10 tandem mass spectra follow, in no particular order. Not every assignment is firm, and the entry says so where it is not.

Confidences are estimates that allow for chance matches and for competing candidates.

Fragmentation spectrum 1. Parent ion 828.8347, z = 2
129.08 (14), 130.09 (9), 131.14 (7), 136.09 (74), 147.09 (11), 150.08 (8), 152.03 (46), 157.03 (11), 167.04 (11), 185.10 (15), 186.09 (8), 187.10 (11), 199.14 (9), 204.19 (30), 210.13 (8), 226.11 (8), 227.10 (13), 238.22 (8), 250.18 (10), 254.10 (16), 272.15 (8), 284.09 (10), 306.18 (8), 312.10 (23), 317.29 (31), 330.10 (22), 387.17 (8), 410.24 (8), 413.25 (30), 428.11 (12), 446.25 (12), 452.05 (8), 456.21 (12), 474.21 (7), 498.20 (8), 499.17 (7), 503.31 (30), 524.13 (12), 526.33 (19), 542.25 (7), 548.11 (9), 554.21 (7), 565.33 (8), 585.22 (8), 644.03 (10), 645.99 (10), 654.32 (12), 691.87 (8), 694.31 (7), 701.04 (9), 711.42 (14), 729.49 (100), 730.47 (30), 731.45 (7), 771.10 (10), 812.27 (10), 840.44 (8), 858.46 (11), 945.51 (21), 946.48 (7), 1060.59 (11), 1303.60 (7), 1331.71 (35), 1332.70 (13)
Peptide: GT(ph)PSSSDSEPEGELGK (less likely); or GTPSSS(ph)DSEPEGELGK (less likely); or GTPS(ph)SSDSEPEGELGK (less likely); or GTPSS(ph)SDSEPEGELGK (less likely)
Positional isomers that this scan does not fully resolve.
Protein: Hepatoma-derived growth factor-related protein 2 (Hdgfl2, Q3UMU9)
Position in protein: 388-403
Peaks accounted for (first sequence): y1-H2O 129.08 | y1 147.09 | y2-NH3 187.10 | y2 204.19 | b3-H3PO4 238.22 | y3 317.29 | y4 446.25 | y5 503.31 | y11-H2O++ 565.33 | b7-H2O 694.31 | y14-H2O++ 701.04 | y7-H2O 711.42 | y7 729.49 | y7 isotope 730.47 | y8-H2O 840.44 | y8 858.46 | y9 945.51 | y9 isotope 946.48 | y10 1060.59 | y13-H2O 1303.60

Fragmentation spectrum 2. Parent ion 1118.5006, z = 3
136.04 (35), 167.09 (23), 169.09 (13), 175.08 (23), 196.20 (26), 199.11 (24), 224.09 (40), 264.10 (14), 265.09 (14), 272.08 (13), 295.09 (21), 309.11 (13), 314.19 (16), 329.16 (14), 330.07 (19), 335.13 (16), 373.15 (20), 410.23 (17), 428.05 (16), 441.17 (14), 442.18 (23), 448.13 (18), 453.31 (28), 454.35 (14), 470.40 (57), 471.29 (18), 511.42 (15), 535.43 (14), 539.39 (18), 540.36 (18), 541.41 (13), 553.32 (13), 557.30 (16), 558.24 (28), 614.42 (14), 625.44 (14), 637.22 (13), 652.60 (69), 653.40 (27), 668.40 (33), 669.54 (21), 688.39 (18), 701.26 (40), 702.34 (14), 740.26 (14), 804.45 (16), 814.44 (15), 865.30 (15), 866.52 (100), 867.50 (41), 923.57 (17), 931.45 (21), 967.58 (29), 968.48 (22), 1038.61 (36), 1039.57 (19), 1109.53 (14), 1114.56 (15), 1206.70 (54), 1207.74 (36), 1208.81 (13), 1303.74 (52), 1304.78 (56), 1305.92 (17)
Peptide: S(ph)PGAFDMSGVGGSLAESVGS(ph)PPPAATPTPTPPTR (about even); or S(ph)PGAFDMSGVGGSLAES(ph)VGSPPPAATPTPTPPTR (less likely); or S(ph)PGAFDMSGVGGS(ph)LAESVGSPPPAATPTPTPPTR (less likely)
Positional isomers that this scan does not fully resolve.
Protein: Epsin-1 (Epn1, Q80VP1)
Position in protein: 434-467
Peaks accounted for (first sequence): b2-H3PO4 167.09 | y1 175.08 | b3-H3PO4 224.09 | b2 265.09 | b4-H3PO4 295.09 | y3 373.15 | b5-H3PO4 442.18 | y4-NH3 453.31 | y4 470.40 | y4 isotope 471.29 | y5-H2O 553.32 | b6-H3PO4 557.30 | b6-H2O 637.22 | y13++ 652.60 | y6 668.40 | b7-H3PO4 688.39 | y14++ 701.26 | b18++ 865.30 | y8 866.52 | y8 isotope 867.50 | b10-H3PO4 931.45 | y9 967.58 | y9 isotope 968.48 | y10 1038.61 | y10 isotope 1039.57 | b24-H3PO4++ or y11 1109.53 | y12 1206.70 | y12 isotope 1207.74 | y13 1303.74

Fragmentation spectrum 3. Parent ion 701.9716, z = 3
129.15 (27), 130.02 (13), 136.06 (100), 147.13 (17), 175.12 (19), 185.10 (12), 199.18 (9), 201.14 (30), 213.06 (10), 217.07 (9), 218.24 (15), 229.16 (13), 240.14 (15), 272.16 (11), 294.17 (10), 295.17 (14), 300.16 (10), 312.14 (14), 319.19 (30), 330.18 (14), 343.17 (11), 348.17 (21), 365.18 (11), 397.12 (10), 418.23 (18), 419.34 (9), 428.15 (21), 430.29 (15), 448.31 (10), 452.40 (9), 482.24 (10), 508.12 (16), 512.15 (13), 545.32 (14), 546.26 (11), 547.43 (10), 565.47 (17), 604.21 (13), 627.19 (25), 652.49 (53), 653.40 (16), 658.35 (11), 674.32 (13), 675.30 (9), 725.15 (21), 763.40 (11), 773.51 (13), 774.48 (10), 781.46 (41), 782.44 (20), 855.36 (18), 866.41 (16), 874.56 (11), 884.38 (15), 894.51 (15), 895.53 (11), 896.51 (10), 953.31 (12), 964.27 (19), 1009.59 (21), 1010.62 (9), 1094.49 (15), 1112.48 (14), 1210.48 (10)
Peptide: EKPDS(ph)DDDLDIESFVTAK (almost certain)
Chemical formula: C86H135N20O39P
Precursor error: -0.2 ppm
Share of listed intensity explained: 39%
Bonds covered: 9 of 17
Protein: Leucine zipper protein 1 (Luzp1, Q8R4U7)
Position in protein: 656-673
Peaks accounted for: y1-H2O 129.15 | y1 147.13 | y2-NH3 201.14 | y2 218.24 | b2-H2O 240.14 | y3 319.19 | y4 418.23 | y5 565.47 | y6 652.49 | y6 isotope 653.40 | y7-H2O 763.40 | y7 781.46 | y7 isotope 782.44 | b8-H3PO4 or b15-H2O++ 884.38 | y8 894.51 | b8-H2O 964.27 | y9 1009.59 | y9 isotope 1010.62 | b10-H3PO4 1112.48 | b10 1210.48

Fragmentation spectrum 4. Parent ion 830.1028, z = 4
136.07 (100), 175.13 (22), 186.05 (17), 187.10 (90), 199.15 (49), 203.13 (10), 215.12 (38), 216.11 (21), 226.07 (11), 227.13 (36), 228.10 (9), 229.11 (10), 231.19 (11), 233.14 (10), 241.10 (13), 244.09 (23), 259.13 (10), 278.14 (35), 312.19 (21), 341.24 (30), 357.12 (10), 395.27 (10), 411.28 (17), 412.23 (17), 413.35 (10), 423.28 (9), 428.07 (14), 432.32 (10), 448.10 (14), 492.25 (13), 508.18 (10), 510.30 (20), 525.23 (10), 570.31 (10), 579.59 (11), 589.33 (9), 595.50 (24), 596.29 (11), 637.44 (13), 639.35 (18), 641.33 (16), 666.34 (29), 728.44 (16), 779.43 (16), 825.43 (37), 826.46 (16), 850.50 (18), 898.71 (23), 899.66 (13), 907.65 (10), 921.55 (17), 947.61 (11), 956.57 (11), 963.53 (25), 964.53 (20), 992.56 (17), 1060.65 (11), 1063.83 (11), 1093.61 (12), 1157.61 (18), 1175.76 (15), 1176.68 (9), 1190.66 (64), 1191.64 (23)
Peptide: TLYNVEEEDNTPSTHFS(ph)PPSS(ph)PSMVVHR (about even); or TLYNVEEEDNTPS(ph)THFSPPSS(ph)PSMVVHR (less likely); or TLYNVEEEDNT(ph)PSTHFSPPSS(ph)PSMVVHR (less likely); or TLYNVEEEDNTPST(ph)HFSPPSS(ph)PSMVVHR (less likely)
Positional isomers that this scan does not fully resolve.
Protein: Metabotropic glutamate receptor 1 (Grm1, P97772)
Position in protein: 953-980
Peaks accounted for (first sequence): Y immonium 136.07 | y1 175.13 | a2 187.10 | b2 215.12 | y2 312.19 | y3 411.28 | b4 492.25 | y4 510.30 | y11++ 637.44 | y5 641.33 | y6 728.44 | y7 825.43 | y7 isotope 826.46 | y8 992.56 | b9 1093.61

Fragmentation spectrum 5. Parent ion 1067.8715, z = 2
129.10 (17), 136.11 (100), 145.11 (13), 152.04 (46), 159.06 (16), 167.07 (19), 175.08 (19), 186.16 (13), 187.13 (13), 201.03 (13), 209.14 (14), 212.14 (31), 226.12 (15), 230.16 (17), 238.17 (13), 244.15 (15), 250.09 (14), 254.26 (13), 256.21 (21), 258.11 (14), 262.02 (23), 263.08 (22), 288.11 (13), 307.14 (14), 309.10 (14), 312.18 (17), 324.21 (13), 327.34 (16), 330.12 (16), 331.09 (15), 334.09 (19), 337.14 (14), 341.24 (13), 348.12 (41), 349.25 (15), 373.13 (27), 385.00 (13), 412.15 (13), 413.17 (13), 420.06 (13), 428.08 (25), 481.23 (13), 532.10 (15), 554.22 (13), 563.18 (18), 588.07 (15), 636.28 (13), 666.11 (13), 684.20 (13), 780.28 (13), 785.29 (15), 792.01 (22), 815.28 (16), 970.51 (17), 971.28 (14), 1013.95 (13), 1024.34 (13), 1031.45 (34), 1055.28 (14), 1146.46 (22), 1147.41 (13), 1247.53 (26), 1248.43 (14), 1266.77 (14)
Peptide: unidentified

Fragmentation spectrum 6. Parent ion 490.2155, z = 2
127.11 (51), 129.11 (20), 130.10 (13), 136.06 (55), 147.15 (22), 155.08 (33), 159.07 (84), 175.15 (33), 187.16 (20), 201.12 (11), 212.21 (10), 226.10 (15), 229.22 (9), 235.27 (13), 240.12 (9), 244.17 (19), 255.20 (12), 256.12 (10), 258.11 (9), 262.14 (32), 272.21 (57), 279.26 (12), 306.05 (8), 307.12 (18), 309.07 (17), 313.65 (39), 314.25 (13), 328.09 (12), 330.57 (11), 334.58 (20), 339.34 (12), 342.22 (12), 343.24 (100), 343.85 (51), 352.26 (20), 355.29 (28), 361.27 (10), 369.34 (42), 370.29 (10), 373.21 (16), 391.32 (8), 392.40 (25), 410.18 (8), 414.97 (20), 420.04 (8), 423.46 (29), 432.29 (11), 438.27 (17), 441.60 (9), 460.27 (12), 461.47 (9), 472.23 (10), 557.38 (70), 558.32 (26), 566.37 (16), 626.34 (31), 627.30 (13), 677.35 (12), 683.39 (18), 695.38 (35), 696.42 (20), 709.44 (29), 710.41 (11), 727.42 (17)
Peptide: GPTS(ph)PSTPR (almost certain)
Chemical formula: C37H63N12O17P
Precursor error: -0.7 ppm
Share of listed intensity explained: 29%
Bonds covered: 7 of 8
Protein: Neural proliferation differentiation and control protein 1 (Npdc1, Q64322)
Position in protein: 233-241
Peaks accounted for: a2 127.11 | b2 155.08 | y1 175.15 | y2-NH3 255.20 | b3 256.12 | y2 272.21 | y5++ 279.26 | y3-H2O 355.29 | y3 373.21 | y4 460.27 | y5 557.38 | y5 isotope 558.32 | y6-H3PO4 626.34 | y6-H3PO4 isotope 627.30 | y7-H3PO4 727.42

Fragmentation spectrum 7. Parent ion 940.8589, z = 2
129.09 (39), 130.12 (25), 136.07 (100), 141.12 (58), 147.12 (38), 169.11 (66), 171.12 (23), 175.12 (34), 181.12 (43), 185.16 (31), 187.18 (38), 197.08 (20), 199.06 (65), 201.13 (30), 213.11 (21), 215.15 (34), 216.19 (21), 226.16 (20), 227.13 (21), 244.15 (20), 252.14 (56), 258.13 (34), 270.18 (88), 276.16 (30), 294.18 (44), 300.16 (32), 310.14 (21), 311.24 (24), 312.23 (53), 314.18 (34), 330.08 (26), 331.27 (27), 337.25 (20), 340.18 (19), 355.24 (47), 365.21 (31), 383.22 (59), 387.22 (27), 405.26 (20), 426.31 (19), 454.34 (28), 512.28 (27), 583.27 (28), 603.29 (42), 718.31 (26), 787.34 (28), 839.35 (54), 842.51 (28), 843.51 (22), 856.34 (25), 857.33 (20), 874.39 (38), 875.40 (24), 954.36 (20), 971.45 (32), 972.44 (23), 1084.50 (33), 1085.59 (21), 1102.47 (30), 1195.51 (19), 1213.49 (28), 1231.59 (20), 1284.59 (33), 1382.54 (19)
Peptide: APTLAELDS(ph)SDS(ph)EEEK (about even); or APTLAELDSS(ph)DS(ph)EEEK (less likely); or APTLAELDS(ph)S(ph)DSEEEK (less likely)
Positional isomers that this scan does not fully resolve.
Protein: Protein spire homolog 1 (Spire1, Q52KF3)
Position in protein: 297-312
Peaks accounted for (first sequence): y1-H2O 129.09 | a2 141.12 | y1 147.12 | b2 169.11 | b3-H2O 252.14 | b3 270.18 | y2 276.16 | b4-H2O 365.21 | b4 383.22 | y3-H2O 387.22 | y3 405.26 | a5 426.31 | b5 454.34 | b6 583.27 | y5-H3PO4 603.29 | y6-H3PO4 718.31 | y15-H3PO4++ 856.34

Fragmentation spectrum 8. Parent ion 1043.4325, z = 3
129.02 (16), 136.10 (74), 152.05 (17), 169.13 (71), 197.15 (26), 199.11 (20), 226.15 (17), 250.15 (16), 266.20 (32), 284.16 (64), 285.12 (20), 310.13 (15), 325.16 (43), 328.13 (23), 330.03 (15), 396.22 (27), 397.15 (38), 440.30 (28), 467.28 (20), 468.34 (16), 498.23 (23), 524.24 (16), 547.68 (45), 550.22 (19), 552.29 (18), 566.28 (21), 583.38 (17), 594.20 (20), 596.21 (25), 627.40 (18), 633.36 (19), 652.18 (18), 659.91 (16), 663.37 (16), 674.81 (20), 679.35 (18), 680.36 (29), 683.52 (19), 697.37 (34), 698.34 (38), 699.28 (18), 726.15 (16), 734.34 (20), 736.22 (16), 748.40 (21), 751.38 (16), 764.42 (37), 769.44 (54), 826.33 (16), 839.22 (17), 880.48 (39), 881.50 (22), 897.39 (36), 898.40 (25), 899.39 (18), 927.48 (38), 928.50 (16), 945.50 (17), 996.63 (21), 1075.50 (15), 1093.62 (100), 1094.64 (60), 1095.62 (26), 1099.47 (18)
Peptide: none found

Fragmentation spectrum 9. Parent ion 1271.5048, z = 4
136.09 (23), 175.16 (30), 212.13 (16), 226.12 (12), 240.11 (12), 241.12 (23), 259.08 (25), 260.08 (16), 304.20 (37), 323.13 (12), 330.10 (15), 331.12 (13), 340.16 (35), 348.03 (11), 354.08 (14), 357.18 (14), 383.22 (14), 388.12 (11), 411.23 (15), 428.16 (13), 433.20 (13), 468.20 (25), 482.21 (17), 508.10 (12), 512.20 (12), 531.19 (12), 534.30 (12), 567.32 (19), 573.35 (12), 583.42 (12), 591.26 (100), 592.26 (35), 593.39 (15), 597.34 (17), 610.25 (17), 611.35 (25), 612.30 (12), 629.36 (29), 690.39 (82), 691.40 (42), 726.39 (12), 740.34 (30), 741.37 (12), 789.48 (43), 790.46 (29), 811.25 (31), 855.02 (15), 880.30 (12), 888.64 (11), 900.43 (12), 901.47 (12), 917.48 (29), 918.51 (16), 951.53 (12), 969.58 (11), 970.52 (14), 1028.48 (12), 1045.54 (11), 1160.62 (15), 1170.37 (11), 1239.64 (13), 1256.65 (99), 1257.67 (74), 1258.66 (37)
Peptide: no reliable match

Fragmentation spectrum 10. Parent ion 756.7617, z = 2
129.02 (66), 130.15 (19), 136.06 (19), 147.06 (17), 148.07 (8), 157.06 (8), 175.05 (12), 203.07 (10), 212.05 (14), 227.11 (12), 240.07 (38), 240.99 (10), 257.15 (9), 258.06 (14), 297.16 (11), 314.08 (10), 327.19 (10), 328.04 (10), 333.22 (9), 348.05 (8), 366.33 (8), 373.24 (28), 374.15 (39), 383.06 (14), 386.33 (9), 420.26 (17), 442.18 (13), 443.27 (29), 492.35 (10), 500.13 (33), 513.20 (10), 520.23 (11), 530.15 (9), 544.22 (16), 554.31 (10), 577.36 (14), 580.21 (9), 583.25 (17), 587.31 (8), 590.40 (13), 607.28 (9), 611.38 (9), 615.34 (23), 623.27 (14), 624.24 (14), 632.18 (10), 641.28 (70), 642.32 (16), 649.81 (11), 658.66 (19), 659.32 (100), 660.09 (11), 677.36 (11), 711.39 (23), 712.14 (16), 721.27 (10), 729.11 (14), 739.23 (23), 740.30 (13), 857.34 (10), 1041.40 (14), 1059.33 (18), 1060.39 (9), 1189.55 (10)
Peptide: EQSDES(ph)S(ph)EGEKK (about even); or EQS(ph)DES(ph)SEGEKK (less likely); or EQS(ph)DESS(ph)EGEKK (less likely)
Positional isomers that this scan does not fully resolve.
Protein: Transcriptional regulator ATRX (Atrx, Q61687)
Position in protein: 951-962
Peaks accounted for (first sequence): y1-H2O 129.02 | y1 147.06 | b2-H2O 240.07 | y2-H2O 257.15 | b2 258.06 | b3-H2O 327.19 | b3-NH3 328.04 | y3-H2O 386.33 | b4-H2O 442.18 | b4-NH3 or y4-H2O 443.27 | y5 590.40 | y6-H3PO4 659.32 | b6-NH3 or y6-H2O 739.23

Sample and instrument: Taxon: Mus musculus. Acquisition was done on Orbitrap Fusion Lumos. Fragments were measured at unit resolution, so match them within 0.5 m/z.